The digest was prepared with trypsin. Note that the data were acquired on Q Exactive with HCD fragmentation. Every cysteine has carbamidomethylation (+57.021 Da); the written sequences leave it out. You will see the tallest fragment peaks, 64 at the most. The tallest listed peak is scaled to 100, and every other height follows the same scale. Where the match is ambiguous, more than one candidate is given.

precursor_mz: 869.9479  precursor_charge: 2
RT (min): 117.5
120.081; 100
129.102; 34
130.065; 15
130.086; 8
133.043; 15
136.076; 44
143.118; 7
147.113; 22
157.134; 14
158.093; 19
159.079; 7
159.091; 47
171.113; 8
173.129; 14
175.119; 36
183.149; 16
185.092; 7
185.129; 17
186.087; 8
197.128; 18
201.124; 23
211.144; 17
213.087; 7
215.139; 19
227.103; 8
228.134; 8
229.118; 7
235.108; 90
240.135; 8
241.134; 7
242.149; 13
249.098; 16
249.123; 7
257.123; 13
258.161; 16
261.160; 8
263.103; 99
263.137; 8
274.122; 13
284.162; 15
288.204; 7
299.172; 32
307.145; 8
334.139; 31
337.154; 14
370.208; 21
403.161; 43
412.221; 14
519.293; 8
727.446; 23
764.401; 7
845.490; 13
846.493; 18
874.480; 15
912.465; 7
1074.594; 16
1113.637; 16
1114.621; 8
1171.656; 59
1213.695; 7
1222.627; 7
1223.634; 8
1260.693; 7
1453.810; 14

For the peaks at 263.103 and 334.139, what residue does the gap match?
The observed gap, 71.036, agrees with the residue mass of alanine (A), 71.037.

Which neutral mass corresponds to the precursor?
1737.881 Da; that is (m/z − 1.00728) times 2.

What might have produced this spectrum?
1. DFASFPSINLQQMLK [99%]

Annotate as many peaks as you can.
m/z 120.081: F immonium
m/z 129.102: y1-H2O
m/z 130.086: y1-NH3
m/z 147.113: y1
m/z 235.108: a2
m/z 263.103: b2
m/z 334.139: b3
m/z 370.208: int LQQ
m/z 403.161: b4-H2O
m/z 412.221: int PSIN
m/z 519.293: y4
m/z 874.480: y7
m/z 1074.594: y9
m/z 1171.656: y10

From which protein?
Protein O-glucosyltransferase 3 (POGLUT3, Q7Z4H8), residues 166 to 180.

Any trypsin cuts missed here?
No missed sites.

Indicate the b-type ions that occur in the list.
b2 and b3.

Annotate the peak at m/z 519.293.
The ion y4 gives the peak at m/z 519.293; it corresponds to the last 4 residues (QMLK), charge 1+.